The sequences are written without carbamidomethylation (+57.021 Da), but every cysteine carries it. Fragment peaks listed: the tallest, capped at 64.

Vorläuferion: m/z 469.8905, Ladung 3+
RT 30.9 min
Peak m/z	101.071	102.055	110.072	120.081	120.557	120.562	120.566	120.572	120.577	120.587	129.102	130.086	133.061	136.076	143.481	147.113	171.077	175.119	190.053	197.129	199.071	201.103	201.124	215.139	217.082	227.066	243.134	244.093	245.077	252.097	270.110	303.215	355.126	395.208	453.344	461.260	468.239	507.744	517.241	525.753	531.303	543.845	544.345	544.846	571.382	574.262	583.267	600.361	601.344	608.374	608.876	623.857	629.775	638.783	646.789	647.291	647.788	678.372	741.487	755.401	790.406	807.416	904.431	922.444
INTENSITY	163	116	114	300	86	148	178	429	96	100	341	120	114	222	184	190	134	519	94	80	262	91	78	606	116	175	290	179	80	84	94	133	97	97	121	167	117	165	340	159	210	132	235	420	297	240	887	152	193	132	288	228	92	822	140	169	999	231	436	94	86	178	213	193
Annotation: no ion series assigned
Call: unidentified
Precursor neutral mass: 1406.650 Da

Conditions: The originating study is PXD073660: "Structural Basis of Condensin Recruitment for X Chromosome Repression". Sample species: Caenorhabditis elegans. Sample conditions: treatment: BS3 cross-linking; dose: 0.5 mM BS3; extract: in-gel trypsin digest of cross-linked bands. The protease here was trypsin. MS instrument: Orbitrap Ascend.